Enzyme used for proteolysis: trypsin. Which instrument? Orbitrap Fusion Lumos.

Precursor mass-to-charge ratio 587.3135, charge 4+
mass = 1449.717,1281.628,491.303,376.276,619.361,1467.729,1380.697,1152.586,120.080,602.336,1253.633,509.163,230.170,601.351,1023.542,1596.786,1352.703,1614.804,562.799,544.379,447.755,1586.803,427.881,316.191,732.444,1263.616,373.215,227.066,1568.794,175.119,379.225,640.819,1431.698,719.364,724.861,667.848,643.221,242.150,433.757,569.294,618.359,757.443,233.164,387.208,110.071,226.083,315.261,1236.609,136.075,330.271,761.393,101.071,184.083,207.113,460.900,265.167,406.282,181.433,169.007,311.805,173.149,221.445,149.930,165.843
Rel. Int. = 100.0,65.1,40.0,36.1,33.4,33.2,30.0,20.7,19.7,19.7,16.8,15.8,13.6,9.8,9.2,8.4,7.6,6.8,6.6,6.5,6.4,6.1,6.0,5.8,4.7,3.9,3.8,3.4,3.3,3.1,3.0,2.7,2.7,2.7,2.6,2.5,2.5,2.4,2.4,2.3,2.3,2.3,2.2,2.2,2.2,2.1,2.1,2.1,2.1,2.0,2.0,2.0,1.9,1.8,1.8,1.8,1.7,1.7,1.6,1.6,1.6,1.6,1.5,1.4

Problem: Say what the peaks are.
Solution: [(376.28, "y1"), (491.30, "y2"), (619.36, "y3"), (732.44, "y4"), (757.44, "b4"), (379.23, "b4^2"), (447.76, "b5^2"), (1023.54, "b6"), (1152.59, "b7"), (1281.63, "b8"), (427.88, "b8^3"), (1380.70, "b9"), (460.90, "b9^3"), (1467.73, "b10"), (1614.80, "b11"), (601.35, "y3-18"), (602.34, "y3-17"), (1263.62, "b8-18"), (1449.72, "b10-18"), (1596.79, "b11-18"), (315.26, "a1"), (1253.63, "a8"), (1352.70, "a9"), (1586.80, "a11"), (242.15, "internal LQ"), (101.07, "immonium Q"), (110.07, "immonium H"), (120.08, "immonium F"), (230.17, "tag ion")]

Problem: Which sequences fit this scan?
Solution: (+229.16)-LREEHEEEVSFLQDK(+229.16)
Confidence: confident

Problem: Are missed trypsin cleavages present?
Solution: Total missed: 1 (after R2).

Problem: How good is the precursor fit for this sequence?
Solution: The theoretical value, m/z 587.3140, yields a relative error of -0.8 ppm.

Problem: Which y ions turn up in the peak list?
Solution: y1, y2, y3 and y4.